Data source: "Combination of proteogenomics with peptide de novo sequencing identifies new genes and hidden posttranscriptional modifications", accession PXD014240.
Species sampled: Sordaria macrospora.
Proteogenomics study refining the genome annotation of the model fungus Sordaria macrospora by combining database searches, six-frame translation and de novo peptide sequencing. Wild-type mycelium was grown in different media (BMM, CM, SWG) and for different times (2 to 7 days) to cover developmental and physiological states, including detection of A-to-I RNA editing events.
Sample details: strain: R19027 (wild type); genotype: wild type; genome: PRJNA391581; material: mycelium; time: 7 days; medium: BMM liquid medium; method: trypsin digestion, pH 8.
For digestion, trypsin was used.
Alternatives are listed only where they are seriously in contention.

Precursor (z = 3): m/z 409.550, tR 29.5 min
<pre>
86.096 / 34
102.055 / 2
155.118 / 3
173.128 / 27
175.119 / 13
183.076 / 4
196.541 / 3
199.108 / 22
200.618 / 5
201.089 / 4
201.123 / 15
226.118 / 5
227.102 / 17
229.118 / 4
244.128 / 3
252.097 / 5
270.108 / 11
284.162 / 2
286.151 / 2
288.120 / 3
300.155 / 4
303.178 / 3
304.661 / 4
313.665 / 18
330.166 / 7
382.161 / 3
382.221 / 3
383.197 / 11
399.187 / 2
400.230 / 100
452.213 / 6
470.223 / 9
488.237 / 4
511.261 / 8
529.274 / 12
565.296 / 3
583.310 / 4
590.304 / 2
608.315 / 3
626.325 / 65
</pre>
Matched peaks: 175.119 = y1; 303.178 = y2; 400.230 = y3; 200.618 = y3^2; 529.274 = y4; 626.325 = y5; 313.665 = y5^2; 201.123 = b2; 330.166 = b3; 488.237 = b5; 286.151 = y2-17; 382.221 = y3-18; 511.261 = y4-18; 608.315 = y5-18; 304.661 = y5-18^2; 470.223 = b5-18; 583.310 = b6-18; 173.128 = a2; 199.108 = int PE-28; 226.118 = int PQ; 227.102 = int PE; 229.118 = int VE; 270.108 = int EAS-18; 288.120 = int EAS; 300.155 = int VEA; 452.213 = int PEPQ; 86.096 = imm(L/I); 102.055 = imm(E)
Peptide: TVEASIPEPQR
Posterior probability: 99%
Mods: none | Elemental formula: C52H87N15O19 | Cleavages seen: 8 of 10 | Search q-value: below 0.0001 | Source protein: Alpha-1,4 glucan phosphorylase (SMACR_09126, A0A8S8ZGG3) | Position in protein: 53-63 | Taxon: Sordaria macrospora | Order not shown by the fragments: T1-V2, A4-S5